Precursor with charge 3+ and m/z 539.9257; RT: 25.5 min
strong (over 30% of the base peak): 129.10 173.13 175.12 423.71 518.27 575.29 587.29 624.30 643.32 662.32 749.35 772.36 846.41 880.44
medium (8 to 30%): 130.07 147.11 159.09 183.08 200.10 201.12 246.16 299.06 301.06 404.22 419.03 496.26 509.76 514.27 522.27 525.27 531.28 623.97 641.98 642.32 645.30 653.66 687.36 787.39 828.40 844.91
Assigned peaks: y1 +R at 175.12; y2 +A at 246.16; y4 +GT at 404.22; y5 +N at 518.27; y6 +G at 575.29; y7 +S at 662.32; y8 +S at 749.35; y9 +P at 846.41; y9++ at 423.71; b5 at 514.27; b6 +E at 643.32; b7 +E at 772.36; y7-NH3 at 645.30; y9-H2O at 828.40; internal GAA at 200.10; immonium W at 159.09
Plausible peptides:
* KGAAWEEPSSGNGTAR | 99%
Modifications: none; Elemental formula: C67H104N22O25; Theoretical neutral mass: 1616.7543 Da; Bond coverage: 10 of 15; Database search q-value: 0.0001; Species: Mus musculus; Observed mass: 1616.755 Da; Residues whose order the peaks leave open: K1-W5, G13-T14

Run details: Taxonomy: Mus musculus. Recorded for this sample: strain: NRAS-mutated mouse melanoma cells; material: cultured melanoma cells; medium: HAM F-12 with 10% fetal bovine serum; extract: anti-ARAF immunoprecipitation, on-bead tryptic digest. enzyme=trypsin. Fragmentation was carried out by HCD, with Q Exactive HF-X as the instrument.